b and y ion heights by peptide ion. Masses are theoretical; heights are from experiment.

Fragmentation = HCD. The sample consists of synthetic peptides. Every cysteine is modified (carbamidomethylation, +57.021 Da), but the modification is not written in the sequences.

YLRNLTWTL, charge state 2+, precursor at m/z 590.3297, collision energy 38
132.1019 (490) "y1"
233.1496 (930) "y2"
277.1547 (80) "b2"
381.2189 (30) "b6²⁺"
419.2289 (20) "y3"
433.2558 (320) "b3"
452.2560 (30) "y7²⁺"
547.2987 (340) "b4"
660.3828 (350) "b5"
761.4304 (1000) "b6"
903.5047 (260) "y7"
947.5098 (380) "b7"
1016.5887 (30) "y8"
1048.5575 (70) "b8"

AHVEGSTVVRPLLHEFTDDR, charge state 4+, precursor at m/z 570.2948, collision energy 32
175.1190 (292) "y1"
209.1033 (1000) "b2"
290.1459 (521) "y2"
308.1717 (229) "b3"
405.1729 (62) "y3"
437.2143 (21) "b4"
460.1989 (125) "y7²⁺"
499.6159 (21) "b14³⁺"
506.2205 (188) "y4"
542.6301 (104) "b15³⁺"
614.6550 (104) "y16³⁺"
621.8093 (42) "y10²⁺"
623.8488 (125) "b12²⁺"
653.2889 (396) "y5"
657.6692 (125) "y17³⁺"
663.6778 (62) "b18³⁺"
680.3908 (312) "b13²⁺"
690.6920 (146) "y18³⁺"
699.8599 (42) "y11²⁺"
748.9202 (62) "b14²⁺"
749.3940 (188) "y12²⁺"
782.3315 (333) "y6"
798.9283 (146) "y13²⁺"
849.4521 (146) "y14²⁺"
892.9681 (21) "y15²⁺"
919.3904 (42) "y7"
921.4789 (438) "y16²⁺"
986.0002 (188) "y17²⁺"

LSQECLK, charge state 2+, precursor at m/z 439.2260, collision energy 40
147.1128 (850) "y1"
201.1234 (310) "b2"
260.1969 (380) "y2"
420.2275 (1000) "y3"
549.2701 (440) "y4"
677.3287 (190) "y5"
764.3607 (860) "y6"

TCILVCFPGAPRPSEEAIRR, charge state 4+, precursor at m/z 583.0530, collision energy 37
175.1190 (530) "y1"
258.1743 (30) "y4²⁺"
262.0856 (580) "b2"
375.1697 (210) "b3"
387.2169 (30) "y6²⁺"
479.2592 (440) "y8²⁺"
488.2537 (40) "b4"
515.3412 (30) "y4"
528.2864 (80) "y14³⁺"
581.6300 (40) "y15³⁺"
587.3221 (40) "b5"
605.8362 (70) "y10²⁺"
641.3547 (70) "y11²⁺"
644.3839 (40) "y5"
669.8655 (130) "y12²⁺"
718.3918 (1000) "y13²⁺"
791.9261 (280) "y14²⁺"
871.9414 (290) "y15²⁺"
921.4756 (110) "y16²⁺"
957.5112 (50) "y8"

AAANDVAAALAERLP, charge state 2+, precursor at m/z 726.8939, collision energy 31
116.0706 (80) "y1"
143.0815 (170) "b2"
214.1186 (100) "b3"
229.1547 (30) "y2"
328.1616 (50) "b4"
385.2558 (100) "y3"
443.1885 (150) "b5"
514.2984 (100) "y4"
542.2569 (100) "b6"
585.3355 (310) "y5"
612.8202 (30) "b13²⁺"
613.2940 (70) "b7"
684.3311 (30) "b8"
698.4196 (270) "y6"
755.3682 (30) "b9"
769.4567 (410) "y7"
840.4938 (530) "y8"
911.5309 (1000) "y9"
1010.5993 (240) "y10"
1125.6262 (150) "y11"
1224.6332 (40) "b13"
1239.6692 (90) "y12"
1310.7063 (40) "y13"
1337.7172 (30) "b14"

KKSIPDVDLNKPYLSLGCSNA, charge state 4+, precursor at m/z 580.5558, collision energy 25
129.1022 (280) "b2²⁺"
204.0979 (360) "y2"
291.1299 (160) "y3"
335.2001 (120) "b6²⁺"
384.7343 (320) "b7²⁺"
442.2478 (360) "b8²⁺"
457.3133 (200) "b4"
498.7899 (280) "b9²⁺"
500.2803 (120) "b13³⁺"
508.1820 (80) "y5"
537.9750 (200) "b14³⁺"
555.8113 (160) "b10²⁺"
566.9857 (560) "b15³⁺"
604.6804 (320) "b16³⁺"
619.8588 (320) "b11²⁺"
621.2661 (40) "y6"
623.6875 (1000) "b17³⁺"
669.3930 (160) "b6"
677.0311 (240) "b18³⁺"
749.9169 (280) "b13²⁺"
768.4614 (80) "b7"
806.4589 (640) "b14²⁺"
849.9749 (920) "b15²⁺"
883.4883 (120) "b8"
906.5169 (560) "b16²⁺"
935.0276 (760) "b17²⁺"
1015.0430 (80) "b18²⁺"

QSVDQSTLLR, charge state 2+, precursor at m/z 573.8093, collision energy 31
175.1190 (500) "y1"
216.0979 (240) "b2"
288.2030 (250) "y2"
315.1663 (110) "b3"
401.2871 (170) "y3"
430.1932 (100) "b4"
502.3347 (360) "y4"
589.3668 (850) "y5"
717.4254 (620) "y6"
832.4523 (1000) "y7"
931.5208 (510) "y8"
1018.5527 (220) "y9"

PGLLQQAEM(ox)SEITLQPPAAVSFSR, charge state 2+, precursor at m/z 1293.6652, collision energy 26
175.1190 (10) "y1"
262.1510 (10) "y2"
268.1656 (20) "b3"
496.2514 (60) "y4"
509.3082 (40) "b5"
595.3198 (10) "y5"
637.3668 (40) "b6"
666.3569 (50) "y6"
708.4039 (40) "b7"
834.4468 (50) "y8"
837.4465 (50) "b8"
931.4996 (1000) "y9"
984.4819 (30) "b9"
1059.5582 (200) "y10"
1071.5139 (10) "b10"
1172.6422 (60) "y11"
1200.5565 (50) "b11"
1273.6899 (140) "y12"
1313.6406 (90) "b12"
1386.7739 (50) "y13"
1414.6882 (50) "b13"
1515.8165 (20) "y14"
1527.7723 (50) "b14"
1602.8486 (40) "y15"
1655.8309 (270) "b15"
1949.9637 (20) "y18"

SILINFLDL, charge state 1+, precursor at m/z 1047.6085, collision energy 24
314.2074 (390) "b3"
427.2915 (250) "b4"
541.3344 (260) "b5"
621.3243 (450) "y5"
688.4028 (1000) "b6"
734.4083 (150) "y6"
801.4869 (410) "b7"
847.4924 (150) "y7"
916.5139 (970) "b8"